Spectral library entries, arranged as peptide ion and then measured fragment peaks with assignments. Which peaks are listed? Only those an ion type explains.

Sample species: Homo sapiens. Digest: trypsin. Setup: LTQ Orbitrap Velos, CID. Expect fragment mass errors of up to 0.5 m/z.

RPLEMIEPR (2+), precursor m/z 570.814
1. 175.2(9.7) y1+
2. 255.2(20.3) y2-NH3+
3. 272.3(85.1) y2+
4. 645.4(14.1) y5+
5. 646.5(3.8) y5+ isotope
6. 841.6(13.1) a7+
7. 851.6(13.4) b7-H2O+
8. 852.5(18.2) b7-NH3+
9. 853.6(6.2) b7-NH3+ isotope
10. 869.6(100.0) b7+
11. 870.6(42.2) b7+ isotope
12. 984.6(14.3) y8+
13. 985.7(4.1) y8+ isotope
Estimated confidence: 99%

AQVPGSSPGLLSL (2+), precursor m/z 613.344
1. 200.1(11.6) b2+
2. 219.1(6.6) y2+
3. 299.2(25.0) b3+
4. 332.2(7.0) y3+
5. 453.4(11.1) b5+
6. 540.2(48.3) b6+
7. 541.3(7.4) b6+ isotope
8. 686.4(55.4) y7+
9. 830.5(8.0) y9+
10. 894.5(24.7) b10+
11. 909.5(8.5) y10-H2O+
12. 927.5(100.0) y10+
13. 928.5(12.5) y10+ isotope
14. 1007.6(20.3) b11+
Estimated confidence: 99%

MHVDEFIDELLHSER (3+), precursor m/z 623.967
1. 264.6(9.4) y4++
2. 269.2(22.3) b2+
3. 368.3(5.5) b3+
4. 391.3(12.2) y3+
5. 392.2(3.3) y3+ isotope
6. 528.3(42.1) y4+
7. 529.3(9.8) y4+ isotope
8. 580.5(56.7) y14+++
9. 641.4(16.8) y5+
10. 642.4(6.0) y5+ isotope
11. 740.5(3.1) b12++
12. 752.2(32.5) y12++
13. 754.6(6.4) y6+
14. 759.4(6.6) b6+
15. 760.4(3.1) b6+ isotope
16. 801.8(100.0) y13++
17. 870.3(12.0) y14++
18. 883.6(6.0) y7+
19. 884.6(3.3) y7+ isotope
20. 987.5(3.8) b8+
21. 998.6(9.5) y8+
22. 999.6(4.2) y8+ isotope
23. 1116.6(3.0) b9+
Estimated confidence: 99%